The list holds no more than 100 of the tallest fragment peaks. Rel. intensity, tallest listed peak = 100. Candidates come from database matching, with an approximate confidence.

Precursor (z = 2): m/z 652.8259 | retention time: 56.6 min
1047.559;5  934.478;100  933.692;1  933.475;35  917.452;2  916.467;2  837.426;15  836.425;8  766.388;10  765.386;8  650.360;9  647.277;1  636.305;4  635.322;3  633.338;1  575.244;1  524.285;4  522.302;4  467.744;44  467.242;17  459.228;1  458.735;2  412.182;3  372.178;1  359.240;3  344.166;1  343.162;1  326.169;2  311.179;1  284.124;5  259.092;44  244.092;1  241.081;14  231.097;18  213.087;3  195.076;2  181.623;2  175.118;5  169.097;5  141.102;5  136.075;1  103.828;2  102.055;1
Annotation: 175.118 y1+ +R, 359.240 y3+ +AL, 522.302 y4+ +Y, 650.360 y5+ +Q, 765.386 y6+ +D, 836.425 y7+ +A, 933.475 y8+ +P, 467.242 y8++, 259.092 b2+ +EE, 372.178 b3+ +I, 633.338 y5-NH3+, 241.081 b2-H2O+, 102.055 a1+, 231.097 a2+, 141.102 PA-CO internal, 169.097 PA internal, 244.092 DQ internal, 284.124 PAD internal, 412.182 PADQ internal, 575.244 PADQY internal, 136.075 imm(Y)
Peptide: EEIPADQYALR (99%)
Chemical formula: C57H89N15O20 | Intensity explained: 47% | Bond coverage: 8 of 10 | Stretches of unproven order: A9-L10

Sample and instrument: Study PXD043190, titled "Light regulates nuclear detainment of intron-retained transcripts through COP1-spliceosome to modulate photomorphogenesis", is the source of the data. Material from Arabidopsis thaliana was analysed. The sample: genotype: DCS2 overexpression (YFP tag); treatment: immunoprecipitation bait DCS2 (YFP tag). Digestion protease: trypsin. Note that the data were acquired on Orbitrap Fusion with HCD fragmentation.